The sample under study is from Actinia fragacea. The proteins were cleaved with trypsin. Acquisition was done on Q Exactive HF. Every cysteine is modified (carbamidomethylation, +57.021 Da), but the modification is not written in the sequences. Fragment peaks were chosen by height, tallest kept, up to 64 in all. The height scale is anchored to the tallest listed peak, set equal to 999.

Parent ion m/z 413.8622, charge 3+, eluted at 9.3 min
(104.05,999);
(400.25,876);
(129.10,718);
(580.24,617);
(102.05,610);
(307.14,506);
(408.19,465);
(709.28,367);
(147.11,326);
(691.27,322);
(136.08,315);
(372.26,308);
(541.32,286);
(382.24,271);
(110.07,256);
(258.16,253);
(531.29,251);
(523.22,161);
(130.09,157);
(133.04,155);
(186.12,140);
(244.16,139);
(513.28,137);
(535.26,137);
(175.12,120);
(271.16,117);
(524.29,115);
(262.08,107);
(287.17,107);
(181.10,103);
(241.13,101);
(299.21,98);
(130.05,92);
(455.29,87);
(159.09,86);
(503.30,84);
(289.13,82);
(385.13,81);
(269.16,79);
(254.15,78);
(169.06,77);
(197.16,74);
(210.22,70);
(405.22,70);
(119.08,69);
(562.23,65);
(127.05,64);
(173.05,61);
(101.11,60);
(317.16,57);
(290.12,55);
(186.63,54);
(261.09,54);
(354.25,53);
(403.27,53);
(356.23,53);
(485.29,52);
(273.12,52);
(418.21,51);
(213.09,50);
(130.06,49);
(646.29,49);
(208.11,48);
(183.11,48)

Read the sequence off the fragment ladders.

The precursor m/z of 413.8622 at charge 3+ translates to a neutral mass of 1238.565 Da.

y ions in order from the C-terminus, measured from water plus a proton (19.018):
y1 147.11: +128.09 = K
y2 307.14: +160.03 = C(+57.02)
y3 408.19: +101.05 = T
y4 523.22: +115.03 = D
y5 580.24: +57.02 = G
y6 709.28: +129.04 = E
The gap from the last y ion to the whole peptide (MH+) is 530.29, which corresponds to a gap, left open

With a proton (1.007) as the starting point, the b ladder from the N-terminus reads:
b2 186.12: +185.11 = a gap, perhaps G + K
b3 287.17: +101.05 = T
b4 400.25: +113.08 = L/I
b5 531.29: +131.04 = M

What the steps support is {185.11}TLMEGDTCK; they leave the rest open. Read L as L or I.

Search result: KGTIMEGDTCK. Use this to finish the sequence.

KG weighs 185.116, for the gap of 185.11.
Peptide mass: 1238.564 Da (calculated).

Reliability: near certain
Matched peaks:
m/z 101.11: a1
m/z 102.05: Imm-E
m/z 104.05: Imm-M
m/z 129.10: y1-H2O
m/z 130.09: y1-NH3
m/z 133.04: Imm-C(cam)
m/z 147.11: y1
m/z 173.05: int(GD)
m/z 186.12: b2
m/z 261.09: int(ME)
m/z 262.08: int(TC)
m/z 269.16: b3-H2O
m/z 287.17: b3
m/z 289.13: y2-H2O
m/z 290.12: y2-NH3
m/z 307.14: y2
m/z 372.26: a4
m/z 382.24: b4-H2O
m/z 400.25: b4
m/z 408.19: y3
m/z 503.30: a5
m/z 513.28: b5-H2O
m/z 523.22: y4
m/z 531.29: b5
m/z 562.23: y5-H2O
m/z 580.24: y5
m/z 691.27: y6-H2O
m/z 709.28: y6